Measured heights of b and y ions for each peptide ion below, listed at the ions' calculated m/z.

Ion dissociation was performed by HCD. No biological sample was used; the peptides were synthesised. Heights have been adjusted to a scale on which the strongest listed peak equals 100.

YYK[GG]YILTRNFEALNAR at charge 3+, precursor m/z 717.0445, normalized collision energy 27
175.119: 2 <y1>
327.134: 5 <b2>
473.283: 2 <y4>
544.320: 7 <y5>
545.791: 6 <y9++>
569.272: 20 <b3>
596.315: 13 <y10++>
608.330: 16 <b8++>
652.857: 29 <y11++>
673.363: 6 <y6>
709.399: 35 <y12++>
732.335: 4 <b4>
738.885: 1 <b10++>
790.931: 100 <y13++>
803.407: 2 <b11++>
820.431: 2 <y7>
845.419: 4 <b5>
912.000: 77 <y14++>
934.474: 3 <y8>
958.503: 2 <b6>
993.531: 15 <y15++>

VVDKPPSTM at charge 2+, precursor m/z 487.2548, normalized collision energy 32
150.058: 11 <y1>
199.144: 13 <b2>
251.106: 5 <y2>
314.171: 1 <b3>
435.191: 5 <y4>
532.244: 100 <y5>
539.319: 1 <b5>
660.339: 6 <y6>
723.404: 2 <b7>
775.365: 40 <y7>
824.451: 1 <b8>
874.434: 13 <y8>

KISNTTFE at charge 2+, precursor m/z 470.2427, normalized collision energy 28
148.060: 100 <y1>
242.186: 4 <b2>
295.129: 83 <y2>
323.182: 2 <b6++>
329.218: 4 <b3>
396.177: 3 <y3>
443.261: 5 <b4>
497.224: 1 <y4>
544.309: 12 <b5>
645.357: 56 <b6>
792.425: 29 <b7>

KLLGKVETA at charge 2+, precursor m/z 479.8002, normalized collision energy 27
191.103: 28 <y2>
242.186: 22 <b2>
320.145: 2 <y3>
355.270: 14 <b3>
384.753: 5 <b7++>
412.292: 6 <b4>
419.214: 2 <y4>
435.276: 23 <b8++>
540.387: 7 <b5>
547.309: 4 <y5>
604.330: 37 <y6>
639.455: 6 <b6>
717.414: 100 <y7>
768.498: 20 <b7>
830.498: 54 <y8>

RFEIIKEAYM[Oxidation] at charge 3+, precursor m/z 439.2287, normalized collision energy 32
166.053: 89 <y1>
304.177: 14 <b2>
329.117: 9 <y2>
433.219: 100 <b3>
458.766: 11 <b7++>
494.285: 30 <b8++>
546.303: 90 <b4>
575.816: 2 <b9++>
657.291: 19 <y5>
659.388: 67 <b5>
770.375: 7 <y6>
787.482: 12 <b6>
916.525: 5 <b7>

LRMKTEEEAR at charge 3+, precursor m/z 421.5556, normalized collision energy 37
175.119: 100 <y1>
201.120: 19 <b3++>
246.156: 51 <y2>
270.192: 30 <b2>
315.691: 9 <b5++>
375.199: 35 <y3>
401.233: 15 <b3>
504.241: 42 <y4>
529.328: 24 <b4>
633.284: 32 <y5>
734.332: 12 <y6>

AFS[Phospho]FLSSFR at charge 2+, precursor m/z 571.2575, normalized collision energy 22
175.119: 5 <y1>
219.113: 40 <b2>
305.171: 1 <y5++>
322.187: 8 <y2>
386.111: 20 <b3>
409.219: 27 <y3>
462.205: 2 <y7++>
496.251: 100 <y4>
533.180: 5 <b4>
535.739: 20 <y8++>
609.336: 59 <y5>
646.264: 12 <b5>
733.296: 2 <b6>
756.404: 33 <y6>
923.402: 77 <y7>

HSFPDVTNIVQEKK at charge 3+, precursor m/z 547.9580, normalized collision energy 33
147.113: 16 <y1>
225.098: 26 <b2>
235.113: 7 <b4++>
275.208: 23 <y2>
292.627: 4 <b5++>
316.192: 5 <y5++>
342.161: 6 <b6++>
372.167: 35 <b3>
372.734: 5 <y6++>
392.685: 14 <b7++>
404.250: 13 <y3>
429.756: 7 <y7++>
449.706: 2 <b8++>
480.280: 8 <y8++>
506.248: 6 <b9++>
529.814: 2 <y9++>
532.309: 27 <y4>
584.246: 100 <b5>
631.377: 94 <y5>
635.854: 13 <y11++>
683.315: 49 <b6>
709.388: 5 <y12++>
744.461: 28 <y6>
784.362: 10 <b7>
858.504: 38 <y7>
898.405: 34 <b8>
959.552: 20 <y8>
1011.489: 6 <b9>
1058.620: 2 <y9>
1173.647: 3 <y10>

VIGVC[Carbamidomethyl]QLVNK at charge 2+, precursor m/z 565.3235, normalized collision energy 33
147.113: 4 <y1>
213.160: 27 <b2>
261.156: 16 <y2>
270.181: 19 <b3>
360.224: 10 <y3>
369.250: 2 <b4>
381.202: 7 <y6++>
430.737: 2 <y7++>
473.308: 7 <y4>
515.789: 9 <y9++>
601.367: 6 <y5>
657.339: 9 <b6>
761.397: 33 <y6>
770.423: 2 <b7>
860.466: 6 <y7>
917.487: 100 <y8>
1030.571: 5 <y9>

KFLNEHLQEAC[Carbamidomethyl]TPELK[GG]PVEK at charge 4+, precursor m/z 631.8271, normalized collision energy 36
147.113: 26 <y1>
276.155: 17 <y2>
375.224: 8 <y3>
385.203: 7 <b6++>
389.255: 4 <b3>
441.745: 7 <b7++>
472.277: 100 <y4>
505.775: 25 <b8++>
527.301: 32 <y8++>
570.296: 54 <b9++>
605.814: 45 <b10++>
632.340: 59 <b5>
685.830: 10 <b11++>
714.414: 28 <y5>
736.354: 10 <b12++>
769.399: 18 <b6>
827.499: 22 <y6>
849.401: 5 <b14++>
882.483: 18 <b7>
956.541: 13 <y7>
1010.542: 4 <b8>
1011.502: 7 <y16++>
1053.594: 30 <y8>
1139.584: 4 <b9>
1210.621: 11 <b10>